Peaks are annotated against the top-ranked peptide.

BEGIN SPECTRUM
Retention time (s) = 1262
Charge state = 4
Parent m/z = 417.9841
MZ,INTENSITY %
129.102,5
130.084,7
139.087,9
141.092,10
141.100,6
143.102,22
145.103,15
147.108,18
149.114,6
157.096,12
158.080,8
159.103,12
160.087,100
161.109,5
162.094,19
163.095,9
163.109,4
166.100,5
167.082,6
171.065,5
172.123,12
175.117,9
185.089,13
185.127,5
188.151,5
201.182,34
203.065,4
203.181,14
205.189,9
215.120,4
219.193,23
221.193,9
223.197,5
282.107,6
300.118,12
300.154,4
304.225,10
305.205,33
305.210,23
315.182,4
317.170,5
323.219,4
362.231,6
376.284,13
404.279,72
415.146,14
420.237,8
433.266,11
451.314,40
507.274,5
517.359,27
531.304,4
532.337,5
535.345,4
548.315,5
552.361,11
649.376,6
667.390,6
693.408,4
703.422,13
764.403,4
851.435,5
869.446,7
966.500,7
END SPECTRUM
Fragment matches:
451.314: y1
552.361: y2
667.390: y3
869.446: y5
966.500: y6
404.279: b1
517.359: b2
703.422: b4
535.345: y2-NH3
649.376: y3-H2O
764.403: y4-H2O
851.435: y5-H2O
376.284: a1
282.107: DPS-H2O internal
300.118: DPS internal
300.154: LAD internal
415.146: DPSD internal
305.210: cleaved tag
Rank 1: [+304.2054]-VLADPSDDTK[+304.2054]
Estimated confidence: 99%
Other possibilities: none
Chemical formula: C58[13C]14H121N17[15N]2O25
Calculated mass: 1667.9191 Da
Precursor error: -7.1 ppm
Intensity explained: 34%
From protein: Plectin (Plec, Q9QXS1)
Neutral mass: 1667.907 Da

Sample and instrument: Organism: Mus musculus. Sample conditions: material: cultured fibroblast cells; time: 24 h treatment; medium: DMEM with 10% fetal bovine serum; mixed in run: normal NIH-3T3 and Ras-transformed NIH-3T3 cells treated with vehicle (DMSO), geldanamycin, PU-H71 or pochoxime A. The proteins underwent trypsin digestion. MS instrument: TripleTOF 5600.